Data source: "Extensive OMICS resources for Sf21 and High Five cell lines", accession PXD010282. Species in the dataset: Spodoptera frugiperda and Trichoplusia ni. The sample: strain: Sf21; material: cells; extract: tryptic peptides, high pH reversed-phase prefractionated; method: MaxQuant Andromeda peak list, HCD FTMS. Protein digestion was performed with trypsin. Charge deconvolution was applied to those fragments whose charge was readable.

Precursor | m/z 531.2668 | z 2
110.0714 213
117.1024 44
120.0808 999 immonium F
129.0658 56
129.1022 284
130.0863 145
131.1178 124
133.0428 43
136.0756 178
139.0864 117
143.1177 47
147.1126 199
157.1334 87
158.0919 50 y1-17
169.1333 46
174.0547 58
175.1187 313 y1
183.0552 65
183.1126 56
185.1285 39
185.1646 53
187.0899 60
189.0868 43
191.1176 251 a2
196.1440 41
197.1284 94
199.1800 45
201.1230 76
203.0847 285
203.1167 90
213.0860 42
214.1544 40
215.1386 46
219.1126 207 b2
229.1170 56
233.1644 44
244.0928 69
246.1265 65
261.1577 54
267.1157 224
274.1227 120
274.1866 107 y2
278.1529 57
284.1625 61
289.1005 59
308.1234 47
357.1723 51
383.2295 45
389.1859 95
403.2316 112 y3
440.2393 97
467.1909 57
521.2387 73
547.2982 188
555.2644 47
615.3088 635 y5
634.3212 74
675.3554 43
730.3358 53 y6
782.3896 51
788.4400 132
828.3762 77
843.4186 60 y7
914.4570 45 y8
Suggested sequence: FALDPDEVR (99%)
Modifications: none; Elemental formula: C47H72N12O16; Error: +0.1 ppm; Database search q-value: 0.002; Specificity: one end was not made by the enzyme; Order not shown by the fragments: P5-D6